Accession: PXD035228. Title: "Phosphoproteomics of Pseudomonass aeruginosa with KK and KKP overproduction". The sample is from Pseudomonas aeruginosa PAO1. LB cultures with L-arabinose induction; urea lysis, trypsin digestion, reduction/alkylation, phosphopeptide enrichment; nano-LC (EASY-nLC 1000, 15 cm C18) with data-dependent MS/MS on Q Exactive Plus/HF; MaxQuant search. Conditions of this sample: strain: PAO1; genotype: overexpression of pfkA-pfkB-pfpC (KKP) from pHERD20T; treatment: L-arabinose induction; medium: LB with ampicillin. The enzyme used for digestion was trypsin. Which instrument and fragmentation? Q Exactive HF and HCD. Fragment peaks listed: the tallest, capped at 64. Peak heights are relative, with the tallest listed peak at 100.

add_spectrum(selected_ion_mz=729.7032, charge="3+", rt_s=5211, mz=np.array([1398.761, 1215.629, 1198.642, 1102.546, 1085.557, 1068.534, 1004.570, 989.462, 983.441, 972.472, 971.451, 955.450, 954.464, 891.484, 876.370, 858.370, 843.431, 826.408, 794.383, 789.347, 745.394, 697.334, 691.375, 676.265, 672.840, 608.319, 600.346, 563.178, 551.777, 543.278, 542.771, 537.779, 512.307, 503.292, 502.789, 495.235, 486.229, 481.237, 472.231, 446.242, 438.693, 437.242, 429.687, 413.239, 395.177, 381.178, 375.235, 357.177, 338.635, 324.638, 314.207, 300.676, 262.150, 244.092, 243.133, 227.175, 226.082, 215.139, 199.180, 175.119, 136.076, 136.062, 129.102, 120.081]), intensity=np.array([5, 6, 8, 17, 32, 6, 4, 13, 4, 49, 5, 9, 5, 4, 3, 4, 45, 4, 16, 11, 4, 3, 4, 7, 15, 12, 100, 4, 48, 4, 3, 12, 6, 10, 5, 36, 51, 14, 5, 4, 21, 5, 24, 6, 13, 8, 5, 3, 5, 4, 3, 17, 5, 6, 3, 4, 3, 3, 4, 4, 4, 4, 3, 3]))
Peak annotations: y1 at 175.12, y2 at 262.15, y3 at 375.24, y5 at 503.29, y6 at 600.35, y6^2 at 300.68, y8 at 843.43, y9 at 972.47, y10 at 1085.56, y10^2 at 543.28, y11 at 1198.64, b6^2 at 438.69, b7 at 989.46, b7^2 at 495.24, b8 at 1102.55, b8^2 at 551.78, b9 at 1215.63, b9^2 at 608.32, b10^2 at 672.84, b12^2 at 794.38, y8-NH3 at 826.41, y9-H2O at 954.46, y9-NH3 at 955.45, y10-NH3 at 1068.53, b5-H2O at 691.38, b6-H2O at 858.37, b6-H2O^2 at 429.69, b7-H3PO4 at 891.48, b7-H2O at 971.45, b7-H3PO4^2 at 446.24, b7-H2O^2 at 486.23, b8-H3PO4 at 1004.57, b8-H3PO4^2 at 502.79, b8-H2O^2 at 542.77, b12-H3PO4^2 at 745.39, int II-CO at 199.18, int LE-CO at 215.14, int EN-H2O at 226.08, int II at 227.18, int LE at 243.13, int EN at 244.09, int LEN at 357.18
Best candidate: [+42.0106]-M[+15.9949]RHIIS[+79.9663]LLLENEPGALSR - highly likely
Monoisotopic mass: 2186.0919 Da | Mass error: -1.9 ppm | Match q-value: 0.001 | Taxon: Pseudomonas aeruginosa | Order taken from the database: M1-S6, N11-E12, G14-A15